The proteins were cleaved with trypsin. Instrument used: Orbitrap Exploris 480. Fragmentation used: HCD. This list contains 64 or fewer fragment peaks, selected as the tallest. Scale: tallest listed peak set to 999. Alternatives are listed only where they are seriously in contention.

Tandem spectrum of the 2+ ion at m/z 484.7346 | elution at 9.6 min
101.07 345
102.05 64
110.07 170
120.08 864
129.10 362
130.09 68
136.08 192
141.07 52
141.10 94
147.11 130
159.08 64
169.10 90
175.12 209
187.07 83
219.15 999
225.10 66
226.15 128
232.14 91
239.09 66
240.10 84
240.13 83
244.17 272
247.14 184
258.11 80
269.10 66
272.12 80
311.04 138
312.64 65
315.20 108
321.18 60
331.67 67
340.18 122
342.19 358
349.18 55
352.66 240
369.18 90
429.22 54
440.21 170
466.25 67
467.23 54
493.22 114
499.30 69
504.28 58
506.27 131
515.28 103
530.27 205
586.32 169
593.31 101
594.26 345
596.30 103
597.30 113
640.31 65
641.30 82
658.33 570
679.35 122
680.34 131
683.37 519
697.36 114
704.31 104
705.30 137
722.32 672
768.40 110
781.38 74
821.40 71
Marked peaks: 175.12 is y1, 232.14 is y2, 493.22 is y4, 594.26 is y5, 722.32 is y6, 821.40 is y7, 247.14 is b2, 429.22 is y4-CH4SO, 530.27 is y5-CH4SO, 658.33 is y6-CH4SO, 704.31 is y6-H2O, 705.30 is y6-NH3, 352.66 is y6-H2O^2, 219.15 is a2, 101.07 is immonium Q, 120.08 is immonium F
Best candidate: FVQTNM[+15.9949]GR (0.99)
Elemental formula: C40H65N13O13S; Error: +0.1 ppm; Share of listed intensity explained: 48%; Bond coverage: 6 of 7; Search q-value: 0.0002; Measured neutral mass: 967.455 Da; Order not shown by the fragments: N5-M6
Looks chimeric with: KPQQQSAPAAEAPK (3+, m/z 484.26): 147.11 is y1, 226.15 is b2, 244.17 is y2, 315.20 is y3, 515.28 is y5, 586.32 is y6, 683.37 is y7, 697.36 is b6, 768.40 is b7